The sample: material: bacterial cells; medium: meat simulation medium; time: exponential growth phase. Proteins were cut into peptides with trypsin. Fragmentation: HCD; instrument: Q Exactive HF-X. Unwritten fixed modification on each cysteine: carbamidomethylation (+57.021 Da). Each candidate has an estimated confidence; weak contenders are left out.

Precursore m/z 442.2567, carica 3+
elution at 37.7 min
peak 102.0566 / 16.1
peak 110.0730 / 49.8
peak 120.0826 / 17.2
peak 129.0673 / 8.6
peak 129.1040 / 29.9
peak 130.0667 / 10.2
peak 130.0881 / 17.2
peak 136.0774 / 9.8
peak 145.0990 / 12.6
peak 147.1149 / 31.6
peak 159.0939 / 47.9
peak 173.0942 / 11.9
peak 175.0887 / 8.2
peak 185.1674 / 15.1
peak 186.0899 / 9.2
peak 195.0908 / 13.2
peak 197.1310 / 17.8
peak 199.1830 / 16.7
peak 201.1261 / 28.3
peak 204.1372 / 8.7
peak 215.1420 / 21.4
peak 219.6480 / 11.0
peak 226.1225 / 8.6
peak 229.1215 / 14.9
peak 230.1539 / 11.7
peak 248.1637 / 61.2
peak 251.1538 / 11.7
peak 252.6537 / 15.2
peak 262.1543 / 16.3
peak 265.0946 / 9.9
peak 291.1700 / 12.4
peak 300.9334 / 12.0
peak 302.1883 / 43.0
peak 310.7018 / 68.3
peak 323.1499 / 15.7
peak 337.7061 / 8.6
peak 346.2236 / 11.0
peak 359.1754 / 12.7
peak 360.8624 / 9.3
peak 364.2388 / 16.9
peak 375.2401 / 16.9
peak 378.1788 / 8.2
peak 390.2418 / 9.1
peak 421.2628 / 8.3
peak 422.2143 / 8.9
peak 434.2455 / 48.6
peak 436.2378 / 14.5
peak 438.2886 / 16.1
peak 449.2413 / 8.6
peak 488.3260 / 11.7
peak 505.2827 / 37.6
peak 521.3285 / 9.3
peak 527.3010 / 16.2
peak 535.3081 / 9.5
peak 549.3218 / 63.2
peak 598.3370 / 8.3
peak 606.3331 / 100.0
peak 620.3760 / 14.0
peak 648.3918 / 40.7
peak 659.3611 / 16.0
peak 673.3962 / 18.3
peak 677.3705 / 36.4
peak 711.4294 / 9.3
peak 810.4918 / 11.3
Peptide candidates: {"LLHGQVATAWTK": "99%"}
Modifications: none
Monoisotopic mass: 1323.7299 Da
Identified fragments: 110.0730 H immonium; 129.1040 y1-H2O; 130.0881 y1-NH3; 145.0990 AT-CO internal; 147.1149 y1; 159.0939 W immonium; 173.0942 AT internal; 186.0899 GQ internal; 195.0908 HG internal; 199.1830 a2; 230.1539 y2-H2O; 248.1637 y2; 251.1538 LH internal; 323.1499 HGQ internal; 359.1754 TAW internal; 364.2388 b3; 421.2628 b4; 434.2455 y3; 436.2378 LHGQ internal; 505.2827 y4; 521.3285 a5; 549.3218 b5; 606.3331 y5; 648.3918 b6; 659.3611 y6-H2O; 677.3705 y6